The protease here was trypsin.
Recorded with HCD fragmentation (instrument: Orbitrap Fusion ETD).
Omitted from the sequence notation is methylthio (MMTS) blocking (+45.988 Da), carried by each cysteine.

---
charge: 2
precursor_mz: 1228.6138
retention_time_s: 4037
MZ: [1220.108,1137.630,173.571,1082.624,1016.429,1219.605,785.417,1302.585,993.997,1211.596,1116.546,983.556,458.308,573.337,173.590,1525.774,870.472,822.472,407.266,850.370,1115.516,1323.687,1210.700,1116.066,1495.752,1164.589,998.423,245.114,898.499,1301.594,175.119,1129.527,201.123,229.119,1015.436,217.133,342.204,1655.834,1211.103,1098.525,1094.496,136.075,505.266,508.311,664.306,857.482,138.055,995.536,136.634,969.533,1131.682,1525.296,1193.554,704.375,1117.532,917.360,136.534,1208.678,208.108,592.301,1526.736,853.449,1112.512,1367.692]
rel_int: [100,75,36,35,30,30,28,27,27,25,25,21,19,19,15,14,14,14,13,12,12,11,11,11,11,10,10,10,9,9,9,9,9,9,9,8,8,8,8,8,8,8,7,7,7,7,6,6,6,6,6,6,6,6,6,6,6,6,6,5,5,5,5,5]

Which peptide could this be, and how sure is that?
QPPFPGLSHGDADPAALPDDVALR
ID confidence: 99%
Alternative assignments: none in contention

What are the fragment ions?
175.119 y1
458.308 y4
573.337 y5
785.417 y7
898.499 y8
969.533 y9
1137.630 y11
1323.687 y13
1495.752 y15
993.997 y20++
1116.066 y22++
1164.589 y23++
208.108 b2-H2O
1115.516 b11-H2O
1301.594 b13-H2O
1302.585 b13-NH3
1219.605 p-H2O++
1220.108 p-NH3++
201.123 int LS

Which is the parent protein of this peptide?
Acyl-coenzyme A diphosphatase NUDT19 (Nudt19, P11930), residues 83 to 106.

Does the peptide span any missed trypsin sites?
None present.